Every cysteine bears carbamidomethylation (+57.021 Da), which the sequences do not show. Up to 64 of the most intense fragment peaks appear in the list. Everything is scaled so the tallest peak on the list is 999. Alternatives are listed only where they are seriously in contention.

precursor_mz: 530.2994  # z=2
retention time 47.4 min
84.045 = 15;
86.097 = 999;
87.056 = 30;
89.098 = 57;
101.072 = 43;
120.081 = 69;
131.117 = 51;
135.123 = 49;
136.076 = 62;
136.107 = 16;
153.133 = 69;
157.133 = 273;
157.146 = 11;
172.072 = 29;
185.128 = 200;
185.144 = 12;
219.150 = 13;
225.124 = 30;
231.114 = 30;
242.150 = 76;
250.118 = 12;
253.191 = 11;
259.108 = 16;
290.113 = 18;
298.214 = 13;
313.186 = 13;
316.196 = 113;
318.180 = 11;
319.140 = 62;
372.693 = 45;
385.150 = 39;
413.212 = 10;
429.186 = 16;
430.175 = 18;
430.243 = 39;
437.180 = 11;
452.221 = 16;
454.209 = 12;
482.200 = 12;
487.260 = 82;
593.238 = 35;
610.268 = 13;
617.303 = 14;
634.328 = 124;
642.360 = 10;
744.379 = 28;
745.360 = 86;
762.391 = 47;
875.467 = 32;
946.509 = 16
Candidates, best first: {"LAIQFGNYK[Label:13C(6)]": "high, 99%"}
Chemical formula: C44[13C]6H76N12O13; Precursor error: -1.3 ppm; Cleavages seen: 8 of 8; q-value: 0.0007; From protein: Biglycan (BGN, P21810); Neutral mass: 1058.584 Da; Order not shown by the fragments: none
Peak labels:
84.045 = 15 [Imm-Q-17];
86.097 = 999 [Imm-L/I];
87.056 = 30 [Imm-N];
89.098 = 57 [unknown];
101.072 = 43 [Imm-Q];
120.081 = 69 [Imm-F];
131.117 = 51 [unknown];
135.123 = 49 [y1-18];
136.076 = 62 [Imm-Y];
136.107 = 16 [y1-17];
153.133 = 69 [y1];
157.133 = 273 [a2];
157.146 = 11 [unknown];
172.072 = 29 [GN internal];
185.128 = 200 [b2];
185.144 = 12 [unknown];
219.150 = 13 [unknown];
225.124 = 30 [unknown];
231.114 = 30 [unknown];
242.150 = 76 [IQ internal];
250.118 = 12 [unknown];
253.191 = 11 [unknown];
259.108 = 16 [unknown];
290.113 = 18 [unknown];
298.214 = 13 [b3];
313.186 = 13 [AIQ internal];
316.196 = 113 [y2];
318.180 = 11 [unknown];
319.140 = 62 [FGN internal];
372.693 = 45 [unknown];
385.150 = 39 [unknown];
413.212 = 10 [y3-17];
429.186 = 16 [unknown];
430.175 = 18 [unknown];
430.243 = 39 [y3];
437.180 = 11 [unknown];
452.221 = 16 [unknown];
454.209 = 12 [unknown];
482.200 = 12 [FGNY internal];
487.260 = 82 [y4];
593.238 = 35 [unknown];
610.268 = 13 [unknown];
617.303 = 14 [y5-17];
634.328 = 124 [y5];
642.360 = 10 [unknown];
744.379 = 28 [unknown];
745.360 = 86 [y6-17];
762.391 = 47 [y6];
875.467 = 32 [y7];
946.509 = 16 [y8]

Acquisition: Derived from Homo sapiens. Sample conditions: material: skin, inner arm (sun-protected). Protease for the digest: trypsin. Instrument = LTQ Orbitrap Velos.